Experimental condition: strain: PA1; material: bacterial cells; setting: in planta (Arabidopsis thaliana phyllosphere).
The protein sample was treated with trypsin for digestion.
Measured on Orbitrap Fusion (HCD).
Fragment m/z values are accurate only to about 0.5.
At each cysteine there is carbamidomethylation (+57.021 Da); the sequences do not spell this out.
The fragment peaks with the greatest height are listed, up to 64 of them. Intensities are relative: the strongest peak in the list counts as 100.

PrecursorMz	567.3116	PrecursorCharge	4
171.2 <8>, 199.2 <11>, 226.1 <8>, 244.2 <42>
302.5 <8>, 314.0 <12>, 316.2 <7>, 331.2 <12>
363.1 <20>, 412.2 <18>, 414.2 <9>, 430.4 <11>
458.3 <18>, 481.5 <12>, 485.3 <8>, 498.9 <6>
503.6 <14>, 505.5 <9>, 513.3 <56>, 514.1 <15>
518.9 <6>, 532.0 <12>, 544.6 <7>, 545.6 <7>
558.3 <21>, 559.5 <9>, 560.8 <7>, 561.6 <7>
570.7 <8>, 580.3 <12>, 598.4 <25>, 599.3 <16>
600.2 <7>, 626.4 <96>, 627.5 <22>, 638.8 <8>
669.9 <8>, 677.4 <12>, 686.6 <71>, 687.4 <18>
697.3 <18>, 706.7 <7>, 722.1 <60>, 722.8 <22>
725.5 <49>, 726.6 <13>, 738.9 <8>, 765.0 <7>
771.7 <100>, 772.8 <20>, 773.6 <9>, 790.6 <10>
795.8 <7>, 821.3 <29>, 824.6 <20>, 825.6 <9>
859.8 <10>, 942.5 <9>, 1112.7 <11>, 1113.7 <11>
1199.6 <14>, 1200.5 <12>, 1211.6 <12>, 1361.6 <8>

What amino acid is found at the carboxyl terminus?
Residue: lysine (K).

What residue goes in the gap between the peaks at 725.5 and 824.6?
Gap 99.1: valine (V), residue mass 99.1.

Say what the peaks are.
y2 at 244.2, y3 at 331.2, y4 at 430.4, y10^2 at 580.3, y12^2 at 686.6, y13^2 at 722.1, y14^2 at 771.7, y15^2 at 821.3, b4 at 414.2, b5 at 513.3, b6 at 626.4, b6^2 at 314.0, b7 at 725.5, b8 at 824.6, y12-H2O^2 at 677.4, a6 at 598.4, b5 M+1 at 514.1, b6 M+1 at 627.5, b7 M+1 at 726.6, b8 M+1 at 825.6

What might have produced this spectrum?
RAGEVIVVAPDRVDLMDVSPK 0.99